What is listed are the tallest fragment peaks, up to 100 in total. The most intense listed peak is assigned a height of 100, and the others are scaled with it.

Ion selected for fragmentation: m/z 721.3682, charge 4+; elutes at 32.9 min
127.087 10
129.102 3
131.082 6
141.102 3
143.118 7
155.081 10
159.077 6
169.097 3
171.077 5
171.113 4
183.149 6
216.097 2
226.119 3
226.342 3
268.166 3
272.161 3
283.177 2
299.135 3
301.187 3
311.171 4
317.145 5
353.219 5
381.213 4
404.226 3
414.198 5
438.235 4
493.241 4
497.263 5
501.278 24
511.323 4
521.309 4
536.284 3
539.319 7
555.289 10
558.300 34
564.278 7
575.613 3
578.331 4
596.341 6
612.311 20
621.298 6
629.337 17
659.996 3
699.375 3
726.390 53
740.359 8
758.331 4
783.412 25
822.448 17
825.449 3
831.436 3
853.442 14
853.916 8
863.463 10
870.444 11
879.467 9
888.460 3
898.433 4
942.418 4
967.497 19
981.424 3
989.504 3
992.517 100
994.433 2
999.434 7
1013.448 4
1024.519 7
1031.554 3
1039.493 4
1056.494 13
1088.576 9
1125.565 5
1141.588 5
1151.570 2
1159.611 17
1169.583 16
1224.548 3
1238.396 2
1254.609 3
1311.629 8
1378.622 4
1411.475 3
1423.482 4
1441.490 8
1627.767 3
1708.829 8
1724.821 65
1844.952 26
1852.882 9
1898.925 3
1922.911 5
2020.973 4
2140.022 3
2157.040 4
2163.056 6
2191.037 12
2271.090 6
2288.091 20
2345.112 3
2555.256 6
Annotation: [(143.118, "a2"), (171.113, "b2"), (272.161, "b3"), (311.171, "b4-H2O"), (511.323, "a6"), (521.309, "b6-H2O"), (539.319, "b6"), (555.289, "y13^2"), (578.331, "b7-H2O"), (596.341, "b7"), (853.916, "y19-NH3^2"), (863.463, "b10"), (1031.554, "b12"), (1088.576, "b13"), (1159.611, "b14")]
Peptide call: GLTGPIGPP[+15.9949]GPAGANGEKGEVGPP[+15.9949]GPAGSAGAR, probability 30%; anything else, probability 70%
Measured neutral mass: 2881.444 Da

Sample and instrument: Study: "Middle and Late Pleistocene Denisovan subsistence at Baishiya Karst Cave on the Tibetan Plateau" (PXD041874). Palaeoproteomic (ZooMS and shotgun LC-MS/MS) study of the Pleistocene faunal assemblage from a cave on the Tibetan Plateau, used to identify animal taxa and a hominin rib and to study Denisovan subsistence. Modern reference bones of mammal species living in or around the Tibetan Plateau were analysed by LC-MS/MS to build a collagen peptide reference database for taxonomic identification. Experimental condition: material: bone; setting: modern reference specimen. Enzyme: trypsin. MS/MS acquired on Orbitrap Exploris 480.